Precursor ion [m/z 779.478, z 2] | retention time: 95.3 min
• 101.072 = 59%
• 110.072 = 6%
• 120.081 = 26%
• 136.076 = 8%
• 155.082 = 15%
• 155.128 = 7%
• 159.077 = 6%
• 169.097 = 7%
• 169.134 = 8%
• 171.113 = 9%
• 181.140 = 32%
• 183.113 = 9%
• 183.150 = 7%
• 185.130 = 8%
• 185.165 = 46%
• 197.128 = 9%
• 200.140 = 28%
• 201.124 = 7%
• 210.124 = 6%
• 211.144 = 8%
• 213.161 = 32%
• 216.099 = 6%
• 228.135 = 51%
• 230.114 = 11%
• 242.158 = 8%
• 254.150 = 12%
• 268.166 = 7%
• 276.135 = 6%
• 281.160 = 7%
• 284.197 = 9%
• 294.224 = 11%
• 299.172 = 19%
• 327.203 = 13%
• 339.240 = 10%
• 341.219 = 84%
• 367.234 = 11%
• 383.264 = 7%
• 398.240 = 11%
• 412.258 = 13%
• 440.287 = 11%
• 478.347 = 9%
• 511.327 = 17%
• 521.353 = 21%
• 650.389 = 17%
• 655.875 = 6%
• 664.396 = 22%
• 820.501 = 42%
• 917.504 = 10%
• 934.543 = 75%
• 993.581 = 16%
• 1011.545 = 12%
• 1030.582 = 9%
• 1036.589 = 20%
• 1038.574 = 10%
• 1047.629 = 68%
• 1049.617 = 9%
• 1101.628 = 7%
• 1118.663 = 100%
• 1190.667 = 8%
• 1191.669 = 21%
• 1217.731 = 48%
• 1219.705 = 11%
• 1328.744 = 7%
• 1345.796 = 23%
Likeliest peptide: IVQVALNGLENILR(+6), 99%
Modified residues: a heavy SILAC label on R14; Molecular formula: C63[13C]6H122N20O20; Theoretical neutral mass: 1556.9346 Da; Cleavages seen: 10 of 13; Order taken from the database: I1-V2, G8-L9, N11-I12
Peak assignments:
y1 181.140
y2 294.224
y4 521.353
y5 650.389
y7 820.501
y8 934.543
y9 1047.629
y10 1118.663
y11 1217.731
y12 1345.796
b2 213.161
b3 341.219
b4 440.287
b5 511.327
y10-NH3 1101.628
y12-H2O^2 664.396
a2 185.165
int. VA 171.113
int. AL 185.130
int. VQ-CO 200.140
int. VQ 228.135
int. VAL 284.197
int. QVA 299.172
int. VQV 327.203
int. VQVA 398.240
int. QVAL 412.258
imm Q 101.072

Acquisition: Organism(s): Homo sapiens. Sample conditions: strain: SNU-1; material: cells; health: stomach cancer; fraction: fraction 7. Proteolysis was carried out with trypsin. MS/MS on Q Exactive, fragmentation by HCD.